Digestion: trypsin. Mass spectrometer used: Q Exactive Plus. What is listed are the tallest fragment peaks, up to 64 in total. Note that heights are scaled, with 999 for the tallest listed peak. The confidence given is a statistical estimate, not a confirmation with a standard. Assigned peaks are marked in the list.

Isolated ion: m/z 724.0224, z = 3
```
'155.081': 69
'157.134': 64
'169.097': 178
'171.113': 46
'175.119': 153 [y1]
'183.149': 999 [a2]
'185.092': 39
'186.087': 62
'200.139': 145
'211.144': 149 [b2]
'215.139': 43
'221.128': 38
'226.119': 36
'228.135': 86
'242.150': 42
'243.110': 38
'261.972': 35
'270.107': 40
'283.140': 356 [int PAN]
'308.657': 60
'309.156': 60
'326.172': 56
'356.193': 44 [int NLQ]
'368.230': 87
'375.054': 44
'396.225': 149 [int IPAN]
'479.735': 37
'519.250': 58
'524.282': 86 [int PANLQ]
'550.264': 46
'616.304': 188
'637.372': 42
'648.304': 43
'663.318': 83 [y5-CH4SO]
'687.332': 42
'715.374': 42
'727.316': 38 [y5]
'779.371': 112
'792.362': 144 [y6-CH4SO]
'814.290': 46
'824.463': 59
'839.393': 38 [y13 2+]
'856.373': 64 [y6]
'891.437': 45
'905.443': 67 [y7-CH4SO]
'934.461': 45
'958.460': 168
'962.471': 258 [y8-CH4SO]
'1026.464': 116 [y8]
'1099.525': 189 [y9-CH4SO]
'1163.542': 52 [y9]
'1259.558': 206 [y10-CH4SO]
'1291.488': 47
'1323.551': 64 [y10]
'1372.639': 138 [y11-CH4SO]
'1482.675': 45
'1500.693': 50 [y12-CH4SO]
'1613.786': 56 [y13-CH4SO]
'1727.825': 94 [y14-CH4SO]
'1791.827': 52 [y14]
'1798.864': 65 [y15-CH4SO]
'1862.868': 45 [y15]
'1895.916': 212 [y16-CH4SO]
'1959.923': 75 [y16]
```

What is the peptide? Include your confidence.
1. PIPANLQLC[Carbamidomethyl]HGIEYQNM[Oxidation]R (99%)

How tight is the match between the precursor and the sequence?
The error is -0.3 ppm relative to the theoretical m/z of 724.0226.

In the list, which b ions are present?
b2.